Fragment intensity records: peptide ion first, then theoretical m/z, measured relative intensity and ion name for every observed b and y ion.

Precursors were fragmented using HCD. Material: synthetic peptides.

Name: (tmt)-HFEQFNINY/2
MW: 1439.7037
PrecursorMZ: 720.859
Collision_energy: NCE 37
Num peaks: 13
182.081 80 y1
296.124 100 y2
367.229 609 b1
386.203 999 b4^2
459.737 140 b5^2
514.298 330 b2
516.759 140 b6^2
573.301 30 b7^2
643.340 709 b3
771.399 589 b4
918.467 160 b5
1032.510 280 b6
1145.594 10 b7

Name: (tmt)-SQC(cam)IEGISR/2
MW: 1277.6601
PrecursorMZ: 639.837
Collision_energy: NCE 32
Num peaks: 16
175.119 654 y1
262.151 109 y2
317.202 254 b1
375.235 18 y3
432.257 999 y4
445.261 200 b2
561.299 145 y5
605.291 345 b3
674.383 109 y6
718.376 327 b4
834.414 218 y7
847.418 908 b5
904.440 726 b6
962.472 254 y8
1017.524 454 b7
1104.556 345 b8

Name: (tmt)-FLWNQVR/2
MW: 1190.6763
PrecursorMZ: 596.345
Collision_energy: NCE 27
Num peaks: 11
175.119 999 y1
274.187 80 y2
377.239 509 b1
490.323 430 b2
516.289 170 y4
676.402 220 b3
702.368 320 y5
790.445 190 b4
815.452 400 y6
918.503 390 b5
1017.572 300 b6

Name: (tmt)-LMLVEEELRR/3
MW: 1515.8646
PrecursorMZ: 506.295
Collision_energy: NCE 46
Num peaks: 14
175.119 789 y1
222.656 170 y3^2
287.177 80 y4^2
331.220 30 y2
343.254 799 b1
351.698 80 y5^2
444.304 40 y3
474.295 999 b2
573.347 40 y4
587.379 470 b3
686.447 90 b4
702.389 40 y5
815.490 50 b5
831.432 40 y6

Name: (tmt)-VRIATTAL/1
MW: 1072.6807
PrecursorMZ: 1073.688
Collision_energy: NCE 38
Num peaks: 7
329.239 911 b1
485.340 999 b2
598.424 123 b3
669.461 158 b4
745.457 158 y7
871.556 140 b6
942.593 350 b7

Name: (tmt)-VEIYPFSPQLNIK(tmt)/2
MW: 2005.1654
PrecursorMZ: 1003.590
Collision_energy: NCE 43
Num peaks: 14
329.239 300 b1
376.276 260 y1
458.281 999 b2
489.360 100 y2
571.365 320 b3
603.403 90 y3
716.487 50 y4
734.429 160 b4
831.481 10 b5
941.598 60 y6
978.550 20 b6
1028.630 20 y7
1065.582 20 b7
1272.751 20 y9

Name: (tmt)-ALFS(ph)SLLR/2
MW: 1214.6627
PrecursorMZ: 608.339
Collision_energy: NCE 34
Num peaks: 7
175.119 999 y1
288.203 160 y2
301.207 400 b1
401.287 50 y3
414.291 260 b2
488.319 330 y4
561.360 70 b3

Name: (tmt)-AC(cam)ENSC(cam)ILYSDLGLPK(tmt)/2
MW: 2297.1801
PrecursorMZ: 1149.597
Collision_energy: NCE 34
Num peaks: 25
301.207 60 b1
376.276 60 y1
461.238 40 b2
473.328 999 y2
586.413 60 y3
590.281 80 b3
643.434 130 y4
704.323 70 b4
756.518 190 y5
791.356 40 b5
871.545 50 y6
951.386 120 b6
958.577 90 y7
1064.470 170 b7
1121.640 60 y8
1177.554 170 b8
1234.724 70 y9
1340.618 80 b9
1347.808 10 y10
1427.650 30 b10
1542.677 110 b11
1594.871 10 y12
1655.761 30 b12
1712.782 50 b13
1825.866 50 b14

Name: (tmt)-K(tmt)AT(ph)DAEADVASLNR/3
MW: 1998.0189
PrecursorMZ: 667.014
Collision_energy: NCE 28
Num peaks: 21
175.119 230 y1
294.218 80 b1^2
329.736 200 b2^2
402.246 50 y3
420.243 280 b3^2
477.757 999 b4^2
489.278 90 y4
513.275 440 b5^2
560.315 230 y5
577.797 699 b6^2
613.315 250 b7^2
659.383 609 y6
670.829 649 b8^2
720.363 120 b9^2
755.881 90 b10^2
774.410 170 y7
845.448 310 y8
912.961 110 b13^2
974.490 180 y9
1045.527 549 y10
1160.554 300 y11

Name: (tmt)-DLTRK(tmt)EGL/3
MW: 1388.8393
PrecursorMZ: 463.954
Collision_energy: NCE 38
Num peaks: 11
132.102 250 y1
189.123 220 y2
318.166 20 y3
345.197 939 b1
358.219 170 b4^2
416.266 80 y5^2
466.790 549 y6^2
523.332 999 y7^2
559.329 260 b3
675.424 230 y4
715.430 80 b4

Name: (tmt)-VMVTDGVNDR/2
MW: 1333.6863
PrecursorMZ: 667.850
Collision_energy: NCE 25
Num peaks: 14
175.119 470 y1
290.146 10 y2
329.239 250 b1
404.189 10 y3
460.279 90 b2
559.348 90 b3
560.279 999 y5
675.306 30 y6
775.422 719 b5
832.444 30 b6
875.422 40 y8
931.512 40 b7
1006.462 110 y9
1160.582 170 b9

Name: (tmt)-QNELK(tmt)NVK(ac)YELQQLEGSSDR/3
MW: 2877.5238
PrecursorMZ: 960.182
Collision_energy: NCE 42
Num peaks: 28
175.119 999 y1
290.146 60 y2
358.229 370 b1
377.178 100 y3
446.212 20 y8^2
464.210 110 y4
472.272 190 b2
521.231 639 y5
536.332 190 b5^2
593.353 460 b6^2
601.314 470 b3
642.887 260 b7^2
650.274 140 y6
727.940 320 b8^2
763.358 140 y7
809.472 120 b9^2
873.993 180 b10^2
891.417 100 y8
930.535 40 b11^2
994.565 30 b12^2
1019.475 100 y9
1071.656 40 b5
1132.559 120 y10
1185.699 60 b6
1261.602 90 y11
1284.768 40 b7
1424.665 70 y12
1594.771 40 y13

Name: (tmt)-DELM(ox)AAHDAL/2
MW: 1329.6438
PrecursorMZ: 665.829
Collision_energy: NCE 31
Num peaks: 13
318.166 20 y3
345.197 60 b1
455.225 250 y4
474.240 60 b2
507.250 260 b7^2
526.262 60 y5
564.763 999 b8^2
587.324 100 b3
597.299 20 y6
600.282 490 b9^2
734.359 90 b4
805.396 190 b5
876.433 360 b6